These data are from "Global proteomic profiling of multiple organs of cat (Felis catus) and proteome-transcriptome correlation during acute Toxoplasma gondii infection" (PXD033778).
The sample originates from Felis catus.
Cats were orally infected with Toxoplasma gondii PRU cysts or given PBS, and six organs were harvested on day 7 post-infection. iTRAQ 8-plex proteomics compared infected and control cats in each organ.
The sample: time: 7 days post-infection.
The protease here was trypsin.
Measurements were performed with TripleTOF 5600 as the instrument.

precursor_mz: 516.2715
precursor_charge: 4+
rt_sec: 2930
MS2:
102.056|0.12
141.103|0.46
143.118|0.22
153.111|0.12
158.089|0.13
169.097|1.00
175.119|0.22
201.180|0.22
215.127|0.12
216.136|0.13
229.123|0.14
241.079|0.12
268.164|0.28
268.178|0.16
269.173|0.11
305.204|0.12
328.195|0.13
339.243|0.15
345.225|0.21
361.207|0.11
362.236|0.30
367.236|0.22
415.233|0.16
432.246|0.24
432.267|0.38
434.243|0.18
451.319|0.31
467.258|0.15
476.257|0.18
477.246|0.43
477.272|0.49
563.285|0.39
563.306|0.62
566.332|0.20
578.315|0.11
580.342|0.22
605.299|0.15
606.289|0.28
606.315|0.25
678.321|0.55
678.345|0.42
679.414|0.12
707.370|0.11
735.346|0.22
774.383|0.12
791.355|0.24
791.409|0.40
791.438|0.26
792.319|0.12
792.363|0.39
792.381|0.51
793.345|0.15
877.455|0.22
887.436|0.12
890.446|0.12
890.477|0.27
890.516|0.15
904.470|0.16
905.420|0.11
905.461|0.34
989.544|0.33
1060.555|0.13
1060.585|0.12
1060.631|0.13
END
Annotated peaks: 175.119 y1 +R | 345.225 y3 +GL | 678.321 y6 +DMS | 791.409 y7 +I | 890.477 y8 +V | 989.544 y9 +V | 1060.585 y10 +A | 362.236 b1 +[iTRAQ8plex]-G | 735.346 b4 +DEE | 792.363 b5 +G | 905.461 b6 +I | 158.089 y1-NH3 | 328.195 y3-NH3 | 415.233 y4-NH3 | 774.383 y7-NH3 | 887.436 b6-H2O | 578.315 a3 | 877.455 a6 | 268.164 GIP internal | 367.236 PAVV internal | 102.056 imm. E
Proposed sequence: [iTRAQ8plex]-GDEEGIPAVVIDMSGLR
Estimated confidence: 99%
Modified residues: an iTRAQ 8-plex tag on the N-terminus
Precursor error: -7.3 ppm
From protein: Lymphocyte cytosolic protein 1 (LCP1, A0ABI7ZKA3)
Residues: 434-450
Protein's organism: Felis catus
Order taken from the database: D2-E4, D12-S14, G15-L16